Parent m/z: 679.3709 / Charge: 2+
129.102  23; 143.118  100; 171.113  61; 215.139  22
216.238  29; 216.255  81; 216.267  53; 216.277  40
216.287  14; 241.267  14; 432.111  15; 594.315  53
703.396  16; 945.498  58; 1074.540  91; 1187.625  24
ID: AVIENQDLEAKK, probability 90%
PTMs: none | Chemical formula: C58H100N16O21 | Bond coverage: 4 of 11 | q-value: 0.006 | Protein match: Trigger factor (tig, B9L6X4) | Precursor neutral mass: 1356.727 Da | Residues whose order the peaks leave open: A1-V2, N5-Q6, D7-K12
Peaks accounted for: a2 143.118, y9 1074.540, b2 171.113, y8 945.498, y10^2 594.315, y10 1187.625, y1-18 129.102, y6 703.396

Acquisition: The sample material stems from Nautilia sp. PV-1. Cells lysed in Laemmli buffer with sonication and urea, SDS-PAGE gel bands trypsin-digested, peptides desalted on a precolumn and separated on a 75 µm nano column; label-free spectral counting on Q Exactive HF with nanoelectrospray. Recorded for this sample: strain: PV-1; material: cells; genome: NZ_CP026530. Digest: trypsin. MS/MS acquired on Q Exactive HF.